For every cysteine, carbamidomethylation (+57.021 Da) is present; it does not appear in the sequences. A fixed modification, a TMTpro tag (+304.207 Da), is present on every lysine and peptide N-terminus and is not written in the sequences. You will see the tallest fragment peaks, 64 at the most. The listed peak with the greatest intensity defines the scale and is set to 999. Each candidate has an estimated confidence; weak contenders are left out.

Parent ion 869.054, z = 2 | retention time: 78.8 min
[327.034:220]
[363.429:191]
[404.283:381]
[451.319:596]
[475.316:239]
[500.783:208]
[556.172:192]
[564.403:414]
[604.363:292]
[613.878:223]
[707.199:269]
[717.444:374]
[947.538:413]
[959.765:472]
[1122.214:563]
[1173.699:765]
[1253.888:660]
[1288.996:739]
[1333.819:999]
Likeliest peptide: VAEITELILK (confident, 99%)
Theoretical neutral mass: 1736.0945 Da | Explained intensity: 54% | Backbone bonds with an ion: 7 of 9 | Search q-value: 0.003 | Source protein: Exosome complex component RRP45 (EXOSC9, Q06265) | Organism: Homo sapiens | Observed mass: 1736.093 Da
Matched peaks:
m/z 451.319: y1
m/z 564.403: y2
m/z 1333.819: y9
m/z 404.283: b1
m/z 475.316: b2
m/z 604.363: b3
m/z 717.444: b4
m/z 947.538: b6
m/z 1173.699: b8

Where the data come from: Biological source: Homo sapiens. The sample: run type: fraction series; extract: whole proteome (no phospho-enrichment); tmt channels: vehicle (DMSO) or ALK inhibitor (AL1), monoculture or coculture with fibroblasts, 4 replicates each; fraction: 21. The protease here was trypsin. Instrument used: Q Exactive.